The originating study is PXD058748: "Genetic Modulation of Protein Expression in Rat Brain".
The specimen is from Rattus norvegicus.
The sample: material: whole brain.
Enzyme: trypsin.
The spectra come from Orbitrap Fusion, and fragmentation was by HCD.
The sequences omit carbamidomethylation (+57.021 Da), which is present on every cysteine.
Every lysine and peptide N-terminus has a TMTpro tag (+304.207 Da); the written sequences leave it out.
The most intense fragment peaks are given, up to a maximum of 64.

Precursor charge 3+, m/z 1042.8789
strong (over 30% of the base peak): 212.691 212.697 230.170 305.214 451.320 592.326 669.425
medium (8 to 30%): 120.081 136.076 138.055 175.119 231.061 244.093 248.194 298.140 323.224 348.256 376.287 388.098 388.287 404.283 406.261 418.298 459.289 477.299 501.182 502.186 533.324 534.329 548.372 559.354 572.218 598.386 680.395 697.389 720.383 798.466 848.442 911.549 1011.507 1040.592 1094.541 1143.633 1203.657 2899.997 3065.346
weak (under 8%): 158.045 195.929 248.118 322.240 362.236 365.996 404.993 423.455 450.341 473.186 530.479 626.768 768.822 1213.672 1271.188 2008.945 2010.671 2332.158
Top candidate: TADQQYM(ox)EGFKYELEAFK
Confidence: secure
Formula: C124[13C]21H219N25[15N]6O42S
Bonds covered: 13 of 17
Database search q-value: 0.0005
Protein match: Hsp90 co-chaperone Cdc37 (Cdc37, Q63692)
Position in protein: 244-261
Taxon: Rattus norvegicus
Observed mass: 3125.615 Da
Annotated peaks:
imm. F	120.08
imm. Y	136.08
cleaved tag	305.21
b(1)	406.26
y(1)	451.32
b(2)-H2O	459.29
b(2)	477.30
b(3)	592.33
y(2)	598.39
y(3)	669.43
b(4)	720.38
y(4)	798.47
b(5)	848.44
y(5)	911.55
b(6)	1011.51
y(6)	1040.59
b(7)-CH4SO	1094.54
y(7)	1203.66